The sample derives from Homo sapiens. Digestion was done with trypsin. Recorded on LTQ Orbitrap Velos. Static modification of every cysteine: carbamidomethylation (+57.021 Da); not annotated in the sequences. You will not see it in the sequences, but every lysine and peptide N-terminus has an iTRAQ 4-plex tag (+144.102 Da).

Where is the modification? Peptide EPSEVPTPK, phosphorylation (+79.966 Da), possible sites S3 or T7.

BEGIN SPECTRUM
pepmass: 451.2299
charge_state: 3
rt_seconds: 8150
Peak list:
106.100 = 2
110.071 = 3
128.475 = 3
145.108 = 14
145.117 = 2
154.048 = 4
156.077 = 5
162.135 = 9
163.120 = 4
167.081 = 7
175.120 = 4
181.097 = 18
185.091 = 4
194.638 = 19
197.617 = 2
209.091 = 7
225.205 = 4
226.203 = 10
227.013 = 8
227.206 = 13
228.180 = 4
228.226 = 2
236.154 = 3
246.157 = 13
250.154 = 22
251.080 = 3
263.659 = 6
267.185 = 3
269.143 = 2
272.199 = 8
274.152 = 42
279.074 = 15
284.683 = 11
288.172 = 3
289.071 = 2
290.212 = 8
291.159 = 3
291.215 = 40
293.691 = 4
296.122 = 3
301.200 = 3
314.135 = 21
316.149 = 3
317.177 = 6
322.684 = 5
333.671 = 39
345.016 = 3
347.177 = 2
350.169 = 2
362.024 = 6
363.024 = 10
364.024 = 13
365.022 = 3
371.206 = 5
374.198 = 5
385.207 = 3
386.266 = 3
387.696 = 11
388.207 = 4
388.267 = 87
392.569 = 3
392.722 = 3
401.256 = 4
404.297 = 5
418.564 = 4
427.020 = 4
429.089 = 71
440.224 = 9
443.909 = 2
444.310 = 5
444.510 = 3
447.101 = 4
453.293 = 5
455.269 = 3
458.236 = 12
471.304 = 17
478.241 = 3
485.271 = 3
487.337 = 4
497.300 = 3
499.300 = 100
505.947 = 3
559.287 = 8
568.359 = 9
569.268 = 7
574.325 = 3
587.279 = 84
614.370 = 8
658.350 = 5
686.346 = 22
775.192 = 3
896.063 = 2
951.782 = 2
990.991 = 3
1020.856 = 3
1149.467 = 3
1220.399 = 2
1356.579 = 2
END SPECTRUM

T7 bears the modification, and the peptide is EPSEVPT(ph)PK. A fit to y4++ at 333.671, b4 at 587.279 and b5 at 686.346 is obtained with T7 and not with S3.

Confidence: high
Annotation: 145.11 = tag ion; 167.08 = internal-PS-H2O; 185.09 = internal-PS; 194.64 = y2++; 236.15 = y3-H3PO4++; 246.16 = a1; 251.08 = internal-PT(ph)-CO; 274.15 = b1; 279.07 = internal-PT(ph); 284.68 = y4-H3PO4++; 291.22 = y1; 296.12 = internal-PSE-H2O; 314.14 = internal-PSE; 316.15 = internal-SEV; 333.67 = y4++; 371.21 = b2; 374.20 = y5-H2O++; 388.27 = y2; 440.22 = b3-H2O; 458.24 = b3; 471.30 = y3-H3PO4; 559.29 = a4; 568.36 = y4-H3PO4; 569.27 = b4-H2O; 587.28 = b4; 658.35 = a5; 686.35 = b5